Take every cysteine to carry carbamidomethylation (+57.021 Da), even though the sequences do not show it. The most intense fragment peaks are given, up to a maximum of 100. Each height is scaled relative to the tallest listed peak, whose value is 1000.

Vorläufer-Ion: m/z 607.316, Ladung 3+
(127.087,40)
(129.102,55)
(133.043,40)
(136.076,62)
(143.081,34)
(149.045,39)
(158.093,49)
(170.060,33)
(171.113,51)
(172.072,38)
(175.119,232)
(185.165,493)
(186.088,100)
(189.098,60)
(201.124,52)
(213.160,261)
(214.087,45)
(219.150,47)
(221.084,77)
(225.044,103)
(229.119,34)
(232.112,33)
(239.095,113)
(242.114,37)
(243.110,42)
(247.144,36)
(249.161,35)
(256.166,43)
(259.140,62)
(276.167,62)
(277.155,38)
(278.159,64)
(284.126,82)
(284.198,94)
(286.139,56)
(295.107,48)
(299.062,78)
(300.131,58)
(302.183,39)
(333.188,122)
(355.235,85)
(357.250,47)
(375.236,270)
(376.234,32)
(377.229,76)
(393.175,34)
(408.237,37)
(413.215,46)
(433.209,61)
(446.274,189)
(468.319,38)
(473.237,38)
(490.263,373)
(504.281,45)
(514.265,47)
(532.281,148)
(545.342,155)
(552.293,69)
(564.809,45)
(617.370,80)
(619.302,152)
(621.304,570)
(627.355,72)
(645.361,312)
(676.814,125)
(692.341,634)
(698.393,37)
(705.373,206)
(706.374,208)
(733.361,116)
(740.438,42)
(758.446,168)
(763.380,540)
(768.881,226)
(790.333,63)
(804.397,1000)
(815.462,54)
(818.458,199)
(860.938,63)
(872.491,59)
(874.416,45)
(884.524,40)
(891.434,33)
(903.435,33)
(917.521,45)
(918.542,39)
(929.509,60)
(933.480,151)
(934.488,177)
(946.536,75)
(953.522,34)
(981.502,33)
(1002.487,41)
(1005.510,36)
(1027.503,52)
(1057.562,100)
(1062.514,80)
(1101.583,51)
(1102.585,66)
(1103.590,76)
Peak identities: y1 175.119, y2 276.167, y3 375.236, y4 490.263, y5 621.304, y6 692.341, y7 763.380, y8 891.434, b1 171.113, b2 286.139, b3 433.209, b4 532.281, b5 645.361, b6 758.446, b7 815.462, b7++ 408.237, b8 872.491, b9 929.509, b10 1057.562, b11++ 564.809, y1-NH3 158.093, y2-NH3 259.140, y4-NH3 473.237, y8-NH3 874.416, b4-H2O 514.265, b5-H2O 627.355, b6-H2O 740.438, a4 504.281, a5 617.370, internal GGG 172.072, internal GGQ 243.110, internal ILG 284.198, internal GGGQ 300.131
ID: (ac)-KDFVILGGGQAAMDVTR
Probability: 0.85
Modified residues: acetylation on the N-terminus; Explained intensity: 41%; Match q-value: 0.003; Protein match: Eukaryotic translation initiation factor 3 subunit I (TIF34, A0A2H3FFC3); Organism: Gibberella zeae; Measured neutral mass: 1818.926 Da; Order taken from the database: none

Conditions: The biological source of the sample is Fusarium graminearum. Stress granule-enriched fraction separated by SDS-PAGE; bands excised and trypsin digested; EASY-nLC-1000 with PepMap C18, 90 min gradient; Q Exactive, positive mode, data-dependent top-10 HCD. Experimental condition: extract: stress granule-enriched fraction. The digest was prepared with trypsin. Spectra from Q Exactive.